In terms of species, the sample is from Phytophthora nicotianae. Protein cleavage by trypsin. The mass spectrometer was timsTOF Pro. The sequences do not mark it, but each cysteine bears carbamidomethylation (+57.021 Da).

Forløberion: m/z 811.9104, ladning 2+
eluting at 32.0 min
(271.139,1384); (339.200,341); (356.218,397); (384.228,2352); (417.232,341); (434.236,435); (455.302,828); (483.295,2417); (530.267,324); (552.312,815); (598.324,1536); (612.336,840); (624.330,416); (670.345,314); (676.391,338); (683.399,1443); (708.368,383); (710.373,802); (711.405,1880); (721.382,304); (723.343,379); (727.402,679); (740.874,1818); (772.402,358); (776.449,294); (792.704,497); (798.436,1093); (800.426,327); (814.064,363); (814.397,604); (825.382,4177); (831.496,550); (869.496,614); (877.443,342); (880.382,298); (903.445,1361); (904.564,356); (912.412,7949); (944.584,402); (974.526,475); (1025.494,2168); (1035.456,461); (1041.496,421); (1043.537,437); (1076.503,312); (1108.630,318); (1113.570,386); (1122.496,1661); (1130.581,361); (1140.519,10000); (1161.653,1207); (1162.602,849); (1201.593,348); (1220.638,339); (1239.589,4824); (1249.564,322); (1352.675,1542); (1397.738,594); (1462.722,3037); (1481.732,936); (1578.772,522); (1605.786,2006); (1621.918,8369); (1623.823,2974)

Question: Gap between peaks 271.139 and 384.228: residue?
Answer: Peak-to-peak difference 113.089; matches leucine or isoleucine (L/I), residue mass 113.084.

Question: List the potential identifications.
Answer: AAQLVDLSDEFASTR (confidence 0.99)

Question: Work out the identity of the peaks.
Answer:
m/z 271.139: b3
m/z 384.228: b4
m/z 434.236: y4
m/z 455.302: a5
m/z 483.295: b5
m/z 598.324: b6
m/z 711.405: b7
m/z 740.874: y13^2+
m/z 798.436: b8
m/z 825.382: y7
m/z 912.412: y8
m/z 1025.494: y9
m/z 1122.496: y10-H2O
m/z 1140.519: y10
m/z 1239.589: y11
m/z 1352.675: y12
m/z 1462.722: y13-H2O

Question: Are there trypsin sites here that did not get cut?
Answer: No.

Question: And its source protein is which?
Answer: Uncharacterized protein (L914_06476, W2NKJ4), residues 110 to 124 (other genes whose proteins hold it: 3).

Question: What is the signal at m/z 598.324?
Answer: That's b6 at m/z 598.324, in other words the first 6 residues (AAQLVD), charge 1+.